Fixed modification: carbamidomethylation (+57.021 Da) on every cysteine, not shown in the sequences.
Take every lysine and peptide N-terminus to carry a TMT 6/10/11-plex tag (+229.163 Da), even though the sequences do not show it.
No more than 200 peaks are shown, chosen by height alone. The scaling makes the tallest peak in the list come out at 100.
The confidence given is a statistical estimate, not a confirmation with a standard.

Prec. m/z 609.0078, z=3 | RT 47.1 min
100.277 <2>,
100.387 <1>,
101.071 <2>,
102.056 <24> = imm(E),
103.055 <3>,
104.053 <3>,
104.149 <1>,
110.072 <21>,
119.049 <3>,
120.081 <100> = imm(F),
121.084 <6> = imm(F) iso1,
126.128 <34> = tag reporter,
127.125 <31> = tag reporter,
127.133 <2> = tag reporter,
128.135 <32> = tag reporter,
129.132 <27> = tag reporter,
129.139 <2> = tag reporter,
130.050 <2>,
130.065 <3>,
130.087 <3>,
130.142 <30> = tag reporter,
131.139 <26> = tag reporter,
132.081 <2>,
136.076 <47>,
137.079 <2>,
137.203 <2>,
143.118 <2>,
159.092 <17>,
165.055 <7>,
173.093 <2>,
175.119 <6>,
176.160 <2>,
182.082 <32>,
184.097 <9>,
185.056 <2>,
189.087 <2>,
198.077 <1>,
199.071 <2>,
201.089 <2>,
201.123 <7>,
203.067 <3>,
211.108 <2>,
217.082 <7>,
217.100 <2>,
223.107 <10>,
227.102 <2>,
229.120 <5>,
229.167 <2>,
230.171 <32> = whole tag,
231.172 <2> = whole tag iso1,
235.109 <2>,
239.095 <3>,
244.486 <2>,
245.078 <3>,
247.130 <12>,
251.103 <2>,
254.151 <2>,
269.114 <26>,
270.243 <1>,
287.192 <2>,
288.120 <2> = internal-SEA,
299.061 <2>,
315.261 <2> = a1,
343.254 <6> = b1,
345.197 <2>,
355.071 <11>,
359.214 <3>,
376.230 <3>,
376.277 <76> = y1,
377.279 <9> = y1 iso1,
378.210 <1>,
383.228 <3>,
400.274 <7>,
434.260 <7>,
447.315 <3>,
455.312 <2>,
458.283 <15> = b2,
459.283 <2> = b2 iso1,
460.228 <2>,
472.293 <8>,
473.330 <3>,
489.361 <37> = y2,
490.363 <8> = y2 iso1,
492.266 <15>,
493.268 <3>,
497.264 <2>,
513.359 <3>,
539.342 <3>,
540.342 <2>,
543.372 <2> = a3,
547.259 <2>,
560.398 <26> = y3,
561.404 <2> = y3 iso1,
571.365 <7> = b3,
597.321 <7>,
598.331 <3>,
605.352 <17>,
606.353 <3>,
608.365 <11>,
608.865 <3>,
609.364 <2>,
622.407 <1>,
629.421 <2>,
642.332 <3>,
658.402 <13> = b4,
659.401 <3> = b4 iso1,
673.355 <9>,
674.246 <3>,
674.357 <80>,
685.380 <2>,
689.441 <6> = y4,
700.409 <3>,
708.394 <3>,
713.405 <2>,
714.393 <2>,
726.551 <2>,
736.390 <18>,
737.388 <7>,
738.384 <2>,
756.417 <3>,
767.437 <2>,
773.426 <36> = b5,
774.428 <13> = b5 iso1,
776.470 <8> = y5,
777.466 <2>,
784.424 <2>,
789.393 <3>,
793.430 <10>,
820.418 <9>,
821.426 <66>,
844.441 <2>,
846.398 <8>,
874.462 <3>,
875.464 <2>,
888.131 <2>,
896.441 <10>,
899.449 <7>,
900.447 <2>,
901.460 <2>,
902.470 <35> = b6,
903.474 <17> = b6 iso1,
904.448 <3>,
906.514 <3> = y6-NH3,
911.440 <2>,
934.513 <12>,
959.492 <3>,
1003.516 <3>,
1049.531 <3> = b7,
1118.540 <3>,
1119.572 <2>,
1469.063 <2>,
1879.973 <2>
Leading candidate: LDISDEFSEAIK (99%)
Mods: only the fixed ones; Share of listed intensity explained: 48%; Bond coverage: 11 of 11; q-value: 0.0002; Protein: EH domain-containing protein 4 (EHD4, Q9H223); Organism: Homo sapiens

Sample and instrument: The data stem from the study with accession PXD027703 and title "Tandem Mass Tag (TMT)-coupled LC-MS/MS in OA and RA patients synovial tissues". The sample was sourced from Homo sapiens. Experimental condition: run type: fraction series; material: synovial tissue; mixed groups: rheumatoid arthritis pools and osteoarthritis pools; extract: high pH reversed-phase peptide fraction. The proteins were cleaved with trypsin. Acquisition: HCD on Q Exactive.